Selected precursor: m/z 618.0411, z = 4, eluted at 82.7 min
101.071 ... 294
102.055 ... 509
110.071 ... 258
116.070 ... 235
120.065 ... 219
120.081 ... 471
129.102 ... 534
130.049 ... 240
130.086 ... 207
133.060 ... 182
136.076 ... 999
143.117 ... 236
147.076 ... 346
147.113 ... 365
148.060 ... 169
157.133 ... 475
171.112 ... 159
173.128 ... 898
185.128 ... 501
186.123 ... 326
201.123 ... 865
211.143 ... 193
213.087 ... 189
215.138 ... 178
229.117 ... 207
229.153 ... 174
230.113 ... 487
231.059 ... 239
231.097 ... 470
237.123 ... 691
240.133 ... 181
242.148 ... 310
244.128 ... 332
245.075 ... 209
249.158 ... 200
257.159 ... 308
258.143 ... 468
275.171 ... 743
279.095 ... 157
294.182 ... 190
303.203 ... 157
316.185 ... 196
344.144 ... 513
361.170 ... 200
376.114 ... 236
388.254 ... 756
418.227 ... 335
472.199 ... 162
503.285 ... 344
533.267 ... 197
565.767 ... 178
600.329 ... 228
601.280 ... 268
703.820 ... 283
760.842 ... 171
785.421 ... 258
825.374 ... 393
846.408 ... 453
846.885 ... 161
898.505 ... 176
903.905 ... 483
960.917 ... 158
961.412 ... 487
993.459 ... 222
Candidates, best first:
1. IAVTYDN[Deamidated]GEVFQ[Deamidated]HFGHTEQFK 60%
2. something unlisted 40%
Annotation:
ion	m/z
imm(Q)	101.071
imm(E)	102.055
imm(H)	110.071
imm(F)	120.081
y1-18	129.102
y1-17	130.086
imm(Y)	136.076
y1	147.113
a2	157.133
b2	185.128
y2	294.182
y4-18	533.267
y9^2	565.767
y11^2	703.820
y7	846.408
y15^2	903.905
y16^2	961.412

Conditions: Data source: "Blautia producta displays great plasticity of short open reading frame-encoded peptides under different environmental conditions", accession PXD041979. This one is from Blautia producta ATCC 27340 = DSM 2950. Experimental condition: strain: DSM 2950; genome: CP039126; material: cells; time: exponential phase; medium: YCFA; extract: low-molecular-weight fraction, basic depletion (ACN/TEAB). Digestion: trypsin. Fragmentation type: HCD.